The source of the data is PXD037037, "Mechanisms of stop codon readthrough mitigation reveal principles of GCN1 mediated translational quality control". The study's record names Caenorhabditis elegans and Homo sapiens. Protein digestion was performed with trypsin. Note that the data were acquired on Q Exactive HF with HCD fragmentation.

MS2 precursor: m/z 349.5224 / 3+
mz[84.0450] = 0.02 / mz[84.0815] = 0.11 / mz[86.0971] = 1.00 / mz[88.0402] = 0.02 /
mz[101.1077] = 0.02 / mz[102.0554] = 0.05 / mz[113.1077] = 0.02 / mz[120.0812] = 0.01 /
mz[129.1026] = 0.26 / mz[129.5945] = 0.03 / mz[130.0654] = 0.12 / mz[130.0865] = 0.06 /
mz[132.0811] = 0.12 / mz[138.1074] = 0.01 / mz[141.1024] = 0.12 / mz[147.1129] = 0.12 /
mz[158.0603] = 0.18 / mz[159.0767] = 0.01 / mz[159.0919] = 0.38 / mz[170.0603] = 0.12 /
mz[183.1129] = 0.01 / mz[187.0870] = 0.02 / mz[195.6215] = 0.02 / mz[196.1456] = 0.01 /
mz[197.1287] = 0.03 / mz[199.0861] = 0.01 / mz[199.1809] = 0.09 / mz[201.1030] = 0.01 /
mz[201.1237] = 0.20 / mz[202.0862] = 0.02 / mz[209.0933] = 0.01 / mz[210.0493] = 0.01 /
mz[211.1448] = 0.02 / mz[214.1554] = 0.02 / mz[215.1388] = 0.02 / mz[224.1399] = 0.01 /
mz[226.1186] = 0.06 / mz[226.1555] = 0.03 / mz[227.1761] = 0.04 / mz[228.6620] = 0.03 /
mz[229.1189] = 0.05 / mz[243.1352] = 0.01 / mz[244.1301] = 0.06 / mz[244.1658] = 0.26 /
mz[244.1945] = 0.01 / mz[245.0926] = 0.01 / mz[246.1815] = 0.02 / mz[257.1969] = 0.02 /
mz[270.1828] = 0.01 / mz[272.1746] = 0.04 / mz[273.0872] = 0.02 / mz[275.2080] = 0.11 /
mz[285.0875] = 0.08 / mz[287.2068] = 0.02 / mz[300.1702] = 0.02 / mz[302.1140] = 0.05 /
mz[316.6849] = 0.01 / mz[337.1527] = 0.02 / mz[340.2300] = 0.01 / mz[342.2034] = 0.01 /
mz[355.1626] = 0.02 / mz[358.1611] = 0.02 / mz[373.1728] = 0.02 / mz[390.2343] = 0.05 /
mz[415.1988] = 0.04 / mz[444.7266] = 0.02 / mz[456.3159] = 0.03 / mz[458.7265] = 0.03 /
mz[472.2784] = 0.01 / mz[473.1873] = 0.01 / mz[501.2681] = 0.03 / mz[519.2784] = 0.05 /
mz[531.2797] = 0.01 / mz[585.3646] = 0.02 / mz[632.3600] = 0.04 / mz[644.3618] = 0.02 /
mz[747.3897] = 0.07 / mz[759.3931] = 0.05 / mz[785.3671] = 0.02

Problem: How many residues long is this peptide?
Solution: A total of 8 residues.

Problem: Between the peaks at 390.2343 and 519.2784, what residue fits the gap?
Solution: Measured gap 129.0441 versus residue mass 129.0426: a match to glutamate (E).

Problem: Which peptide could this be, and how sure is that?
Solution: IWDLEDKK (90%); LWDLEDKK (5%)
I/L variants: identical fragment masses.

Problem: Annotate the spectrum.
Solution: [(84.05, "Imm-E-H2O"), (84.08, "Imm-K-NH3"), (86.10, "Imm-L/I"), (88.04, "Imm-D"), (101.11, "Imm-K"), (102.06, "Imm-E"), (129.10, "y1-H2O"), (129.59, "y2-NH3^2+"), (130.09, "y1-NH3"), (138.11, "y2^2+"), (147.11, "y1"), (159.09, "Imm-W"), (195.62, "y3^2+"), (201.12, "internal DL-CO"), (215.14, "internal LE-CO"), (229.12, "internal DL"), (243.14, "internal LE"), (244.13, "internal DK"), (257.20, "y2-H2O"), (272.17, "a2"), (275.21, "y2"), (300.17, "b2"), (302.11, "internal WD"), (316.68, "y5^2+"), (355.16, "internal EDK-H2O"), (358.16, "internal DLE"), (373.17, "internal EDK"), (390.23, "y3"), (415.20, "b3"), (458.73, "y7-NH3^2+"), (473.19, "internal DLED"), (501.27, "y4-H2O"), (519.28, "y4"), (632.36, "y5"), (747.39, "y6")]

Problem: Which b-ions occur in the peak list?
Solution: b2 and b3.

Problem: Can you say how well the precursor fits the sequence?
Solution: Theoretical m/z = 349.5221, thus error = +0.9 ppm.